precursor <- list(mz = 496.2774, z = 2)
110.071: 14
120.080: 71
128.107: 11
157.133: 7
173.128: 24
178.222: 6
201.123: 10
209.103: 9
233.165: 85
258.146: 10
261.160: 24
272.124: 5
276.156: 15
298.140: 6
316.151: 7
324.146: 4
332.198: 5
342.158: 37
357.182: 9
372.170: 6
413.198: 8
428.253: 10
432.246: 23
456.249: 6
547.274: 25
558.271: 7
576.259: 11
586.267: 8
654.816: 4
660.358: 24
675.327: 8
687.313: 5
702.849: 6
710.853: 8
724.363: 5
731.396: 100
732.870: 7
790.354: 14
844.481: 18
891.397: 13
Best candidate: FLAVDAVEK
Conf.: 95%
Other possibilities: none found
Precursor mass error: +1.7 ppm | Explained intensity: 53% | Bond coverage: 4 of 8 | From protein: Uncharacterized protein (I4F81_011076, A0ACC3CEI0) | Position in protein: 81-89 | Neutral mass: 990.540 Da | Order not fixed by the main ion series: V4-V7, E8-K9
Assignments:
731.396	y7
233.165	a2
120.080	imm. F
261.160	b2
660.358	y6
844.481	y8
276.156	y2
258.146	y2-H2O
428.253	y4-H2O
332.198	b3

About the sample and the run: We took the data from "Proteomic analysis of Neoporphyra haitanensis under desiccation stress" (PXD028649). The sample comes from Pyropia haitanensis. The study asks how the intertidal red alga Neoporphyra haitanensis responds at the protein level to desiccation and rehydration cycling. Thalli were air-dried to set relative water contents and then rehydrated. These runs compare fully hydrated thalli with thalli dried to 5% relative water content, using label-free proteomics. Recorded for this sample: material: thalli; treatment: desiccation to 5% relative water content. The proteins underwent trypsin digestion. Mass spectrometer Orbitrap Fusion Lumos, fragmentation HCD.